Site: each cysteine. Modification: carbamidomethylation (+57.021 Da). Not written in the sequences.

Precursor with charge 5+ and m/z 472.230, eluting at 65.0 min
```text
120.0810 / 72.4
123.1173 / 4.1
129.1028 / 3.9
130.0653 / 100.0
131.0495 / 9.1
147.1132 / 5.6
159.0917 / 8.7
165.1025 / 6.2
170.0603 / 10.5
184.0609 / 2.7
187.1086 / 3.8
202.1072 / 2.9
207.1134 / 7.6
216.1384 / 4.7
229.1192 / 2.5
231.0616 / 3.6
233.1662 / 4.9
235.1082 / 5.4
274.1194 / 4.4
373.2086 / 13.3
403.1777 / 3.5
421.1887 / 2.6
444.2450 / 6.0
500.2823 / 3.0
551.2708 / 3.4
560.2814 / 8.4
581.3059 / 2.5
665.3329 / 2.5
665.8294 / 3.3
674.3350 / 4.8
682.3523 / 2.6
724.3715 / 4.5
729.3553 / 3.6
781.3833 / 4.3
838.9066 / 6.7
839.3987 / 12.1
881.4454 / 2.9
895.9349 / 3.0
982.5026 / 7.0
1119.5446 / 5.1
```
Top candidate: FSWFIDDVEVHTAQTHAPEK (confidence 99%)
Mods: none
Elemental formula: C108H153N27O33
Intensity explained: 53%
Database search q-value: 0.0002
Measured neutral mass: 2356.114 Da
Residues the ladder does not order: F1-S2, F4-I5, D7-V8, E9-V10, A13-Q14, P18-E19
Peak labels: 120.08 [F immonium] | 129.10 [y1-H2O] | 147.11 [y1] | 159.09 [W immonium] | 187.11 [y3^2] | 207.11 [a2] | 229.12 [internal ID] | 231.06 [internal DD] | 235.11 [b2] | 274.12 [internal SW] | 373.21 [y3] | 403.18 [b3-H2O] | 421.19 [b3] | 444.25 [y4] | 551.27 [y10-H2O^2] | 560.28 [y10^2] | 581.31 [y5] | 665.33 [y6-NH3] | 665.83 [y12-NH3^2] | 674.34 [y12^2] | 682.35 [y6] | 781.38 [y14^2] | 838.91 [y15^2] | 881.45 [y8] | 982.50 [y9] | 1119.54 [y10]

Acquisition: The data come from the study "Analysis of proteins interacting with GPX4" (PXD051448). Sample source (organism): Homo sapiens. Sample conditions: strain: HEK293T; material: cell lysate; genotype: overexpression of Flag-GPX4; extract: anti-Flag immunoprecipitation. For digestion, trypsin was used. Fragmentation was carried out by HCD, with LTQ Orbitrap as the instrument.